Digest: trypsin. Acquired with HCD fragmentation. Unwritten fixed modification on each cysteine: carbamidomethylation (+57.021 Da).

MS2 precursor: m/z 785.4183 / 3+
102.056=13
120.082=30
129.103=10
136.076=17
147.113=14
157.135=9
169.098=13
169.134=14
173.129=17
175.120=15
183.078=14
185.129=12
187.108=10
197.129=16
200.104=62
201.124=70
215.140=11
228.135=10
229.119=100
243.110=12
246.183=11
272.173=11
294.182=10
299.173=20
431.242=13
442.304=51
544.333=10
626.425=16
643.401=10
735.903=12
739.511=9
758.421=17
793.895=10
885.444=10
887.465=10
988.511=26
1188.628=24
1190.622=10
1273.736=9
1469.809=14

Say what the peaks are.
mz,ion
147.113,y1+ +K
294.182,y2+ +F
431.242,y3+ +H
544.333,y4+ +L
643.401,y5+ +V
758.421,y6+ +N[Deamidated]
887.465,y7+ +E
988.511,y8+ +T
1188.628,y10+ +SI
1469.809,y13+ +PAI
229.119,b2+ +VE
885.444,b8+
129.103,y1-H2O+
201.124,a2+
157.135,AI-CO internal
169.098,PA internal
185.129,AI internal
197.129,IT-H2O internal
215.140,IT internal
228.135,VQ internal
243.110,QN internal
102.056,imm(E)
120.082,imm(F)

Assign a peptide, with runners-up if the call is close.
- VELSDVQNPAISITEN[Deamidated]VLHFK [99%]

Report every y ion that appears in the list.
y1, y2, y3, y4, y5, y6, y7, y8, y10 and y13.